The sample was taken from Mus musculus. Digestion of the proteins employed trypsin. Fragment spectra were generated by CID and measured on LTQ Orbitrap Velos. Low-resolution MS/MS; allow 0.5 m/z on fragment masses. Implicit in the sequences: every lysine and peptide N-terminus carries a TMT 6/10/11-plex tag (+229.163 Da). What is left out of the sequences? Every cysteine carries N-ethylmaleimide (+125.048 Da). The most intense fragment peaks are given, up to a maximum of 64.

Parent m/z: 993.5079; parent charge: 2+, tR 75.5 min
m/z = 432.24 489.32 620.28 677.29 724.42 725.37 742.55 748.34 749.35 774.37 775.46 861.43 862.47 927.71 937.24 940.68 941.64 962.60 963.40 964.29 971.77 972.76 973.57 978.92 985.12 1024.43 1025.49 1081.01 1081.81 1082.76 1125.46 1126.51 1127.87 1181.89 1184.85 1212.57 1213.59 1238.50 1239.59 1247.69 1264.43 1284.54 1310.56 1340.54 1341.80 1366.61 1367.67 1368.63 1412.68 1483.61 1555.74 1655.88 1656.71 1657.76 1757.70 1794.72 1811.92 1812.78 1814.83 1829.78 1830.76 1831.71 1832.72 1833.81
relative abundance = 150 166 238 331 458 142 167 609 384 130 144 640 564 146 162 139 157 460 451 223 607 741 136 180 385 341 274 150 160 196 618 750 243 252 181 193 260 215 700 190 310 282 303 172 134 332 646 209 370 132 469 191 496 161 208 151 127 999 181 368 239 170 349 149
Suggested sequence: TTGMGAIYGMAQATIDR (confidence 99%)
Mass error: +5.0 ppm | Explained intensity: 28% | Bond coverage: 10 of 16 | Protein's organism: Mus musculus
Ions assigned: 432.24 b2 | 489.32 b3 | 620.28 b4 | 677.29 b5 | 748.34 b6 | 749.35 b6 M+1 | 774.37 y7 | 861.43 b7 | 962.60 y9 | 1024.43 b8 | 1025.49 b8 M+1 | 1125.46 y10 | 1212.57 b10 | 1238.50 y11 | 1366.61 y13 | 1655.88 y16 | 1794.72 b16-NH3 | 1811.92 b16